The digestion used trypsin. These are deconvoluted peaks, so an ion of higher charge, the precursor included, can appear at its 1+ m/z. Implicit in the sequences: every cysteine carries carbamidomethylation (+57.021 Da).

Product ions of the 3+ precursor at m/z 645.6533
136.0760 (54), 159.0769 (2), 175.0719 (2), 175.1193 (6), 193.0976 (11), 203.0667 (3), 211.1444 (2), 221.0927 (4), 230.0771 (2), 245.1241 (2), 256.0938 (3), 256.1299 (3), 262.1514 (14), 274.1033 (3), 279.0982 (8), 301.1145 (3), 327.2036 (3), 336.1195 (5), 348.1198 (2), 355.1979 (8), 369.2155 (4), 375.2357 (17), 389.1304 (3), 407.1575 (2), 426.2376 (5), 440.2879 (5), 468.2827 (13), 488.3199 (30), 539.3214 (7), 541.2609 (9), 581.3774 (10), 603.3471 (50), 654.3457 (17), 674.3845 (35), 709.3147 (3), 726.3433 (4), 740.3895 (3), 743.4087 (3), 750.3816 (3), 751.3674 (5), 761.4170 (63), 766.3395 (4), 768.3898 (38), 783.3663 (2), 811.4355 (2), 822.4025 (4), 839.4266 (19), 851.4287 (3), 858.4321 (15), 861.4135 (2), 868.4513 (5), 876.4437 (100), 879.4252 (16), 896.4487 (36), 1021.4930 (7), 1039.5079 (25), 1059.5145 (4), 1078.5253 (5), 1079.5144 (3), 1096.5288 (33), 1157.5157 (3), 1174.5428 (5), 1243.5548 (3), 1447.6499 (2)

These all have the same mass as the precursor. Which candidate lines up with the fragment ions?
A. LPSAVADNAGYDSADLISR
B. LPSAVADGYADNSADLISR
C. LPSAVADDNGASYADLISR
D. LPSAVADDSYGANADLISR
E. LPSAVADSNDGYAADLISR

A, which is LPSAVADNAGYDSADLISR. Series b and y, matched ions: 20 for A, 14 for B, 12 for C, 12 for D and 12 for E.

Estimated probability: 98%
Peak annotations: 136.0760: Imm-Y; 159.0769: SA internal; 175.0719: DS-CO internal; 175.1193: y1; 193.0976: GY-CO internal; 203.0667: DS internal; 211.1444: b2; 221.0927: GY internal; 230.0771: DN internal; 245.1241: y2-NH3; 256.0938: DSA-H2O internal; 256.1299: PSA internal; 262.1514: y2; 274.1033: DSA internal; 279.0982: YD internal; 301.1145: ADN internal; 336.1195: GYD internal; 355.1979: PSAV internal; 369.2155: b4; 375.2357: y3; 389.1304: DSAD internal; 407.1575: AGYD internal; 426.2376: PSAVA internal; 440.2879: a5; 468.2827: b5; 488.3199: y4; 539.3214: b6; 541.2609: PSAVAD internal; 603.3471: y5; 654.3457: b7; 674.3845: y6; 743.4087: y7-H2O; 750.3816: b8-H2O; 751.3674: b8-NH3; 761.4170: y7; 768.3898: b8; 811.4355: a9; 822.4025: b9-NH3; 839.4266: b9; 858.4321: y8-H2O; 868.4513: a10; 876.4437: y8; 879.4252: b10-NH3; 896.4487: b10; 1021.4930: y9-H2O; 1039.5079: y9; 1059.5145: b11; 1078.5253: y10-H2O; 1096.5288: y10; 1157.5157: b12-NH3; 1174.5428: b12; 1243.5548: b13-H2O